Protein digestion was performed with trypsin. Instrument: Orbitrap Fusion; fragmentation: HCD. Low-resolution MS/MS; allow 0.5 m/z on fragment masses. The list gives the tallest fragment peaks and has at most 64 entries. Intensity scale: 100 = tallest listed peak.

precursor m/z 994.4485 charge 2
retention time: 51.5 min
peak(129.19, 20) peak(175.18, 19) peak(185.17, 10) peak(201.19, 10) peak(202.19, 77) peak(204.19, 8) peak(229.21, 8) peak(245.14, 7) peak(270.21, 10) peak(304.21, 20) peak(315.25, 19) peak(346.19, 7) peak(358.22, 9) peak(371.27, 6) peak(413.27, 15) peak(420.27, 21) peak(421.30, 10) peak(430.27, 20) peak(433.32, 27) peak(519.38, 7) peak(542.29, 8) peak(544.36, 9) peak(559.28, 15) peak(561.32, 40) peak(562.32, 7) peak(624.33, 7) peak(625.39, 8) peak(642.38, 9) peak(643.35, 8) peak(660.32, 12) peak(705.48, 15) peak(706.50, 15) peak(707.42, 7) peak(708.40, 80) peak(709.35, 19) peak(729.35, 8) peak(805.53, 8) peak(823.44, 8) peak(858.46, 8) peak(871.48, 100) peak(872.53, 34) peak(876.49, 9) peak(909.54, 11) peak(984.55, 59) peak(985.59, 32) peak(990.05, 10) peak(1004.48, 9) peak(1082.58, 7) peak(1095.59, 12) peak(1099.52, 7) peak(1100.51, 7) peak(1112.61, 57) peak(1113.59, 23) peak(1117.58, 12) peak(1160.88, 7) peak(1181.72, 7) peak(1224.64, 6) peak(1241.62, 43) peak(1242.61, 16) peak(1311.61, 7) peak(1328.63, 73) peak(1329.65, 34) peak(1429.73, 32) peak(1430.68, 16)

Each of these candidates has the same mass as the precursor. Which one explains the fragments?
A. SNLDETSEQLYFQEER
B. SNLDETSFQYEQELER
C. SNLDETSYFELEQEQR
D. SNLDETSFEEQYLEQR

Select A (SNLDETSEQLYFQEER). Count of matched b and y ions: 19 for A, 10 for B, 9 for C and 10 for D.

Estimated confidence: 0.99
Annotated peaks:
y1: 175.18
b2-NH3: 185.17
b2: 202.19
y2: 304.21
b3: 315.25
b4-NH3: 413.27
b4: 430.27
y3: 433.32
b5-NH3: 542.29
y4-NH3: 544.36
b5: 559.28
y4: 561.32
y4 iso1: 562.32
b6-H2O: 642.38
b6: 660.32
y11-H2O^2: 706.50
y5: 708.40
y5 iso1: 709.35
b7-H2O: 729.35
b8-H2O: 858.46
y6: 871.48
y6 iso1: 872.53
b8: 876.49
y7: 984.55
b9: 1004.48
y8-NH3: 1095.59
b10-H2O: 1099.52
b10-NH3: 1100.51
y8: 1112.61
y8 iso1: 1113.59
b10: 1117.58
y9-NH3: 1224.64
y9: 1241.62
y9 iso1: 1242.61
y10-NH3: 1311.61
y10: 1328.63
y10 iso1: 1329.65
y11: 1429.73
y11 iso1: 1430.68